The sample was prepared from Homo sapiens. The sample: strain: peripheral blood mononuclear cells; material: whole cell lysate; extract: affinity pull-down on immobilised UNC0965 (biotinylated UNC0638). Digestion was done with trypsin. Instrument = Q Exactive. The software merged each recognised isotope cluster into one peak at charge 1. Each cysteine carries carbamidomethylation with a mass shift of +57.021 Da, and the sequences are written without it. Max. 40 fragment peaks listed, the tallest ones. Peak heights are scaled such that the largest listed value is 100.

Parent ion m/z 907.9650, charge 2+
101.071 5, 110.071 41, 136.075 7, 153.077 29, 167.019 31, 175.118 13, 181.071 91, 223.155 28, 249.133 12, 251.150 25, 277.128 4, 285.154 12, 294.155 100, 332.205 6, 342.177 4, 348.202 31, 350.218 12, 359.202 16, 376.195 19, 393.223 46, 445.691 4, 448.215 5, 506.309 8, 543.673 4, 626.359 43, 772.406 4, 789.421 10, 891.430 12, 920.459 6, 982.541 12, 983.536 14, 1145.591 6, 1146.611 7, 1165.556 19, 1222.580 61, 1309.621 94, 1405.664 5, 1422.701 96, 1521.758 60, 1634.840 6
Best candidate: [Carbamyl]-HIVLSGGSTMYPGLPSR 0.90
Modified residues: carbamylation on the N-terminus | Elemental formula: C79H127N23O24S | Precursor mass error: +0.5 ppm | Share of listed intensity explained: 75% | Cleavages seen: 11 of 16 | Protein match: Actin-related protein 2 (ACTR2, P61160) | Measured neutral mass: 1813.915 Da
Peaks accounted for: 175.118 -> y1, 359.202 -> y3, 626.359 -> y6, 789.421 -> y7, 920.459 -> y8, 1165.556 -> y11, 1222.580 -> y12, 1309.621 -> y13, 1422.701 -> y14, 1521.758 -> y15, 1634.840 -> y16, 181.071 -> b1, 294.155 -> b2, 393.223 -> b3, 506.309 -> b4, 342.177 -> y3-NH3, 772.406 -> y7-NH3, 1405.664 -> y14-NH3, 153.077 -> a1, 110.071 -> imm H, 136.075 -> imm Y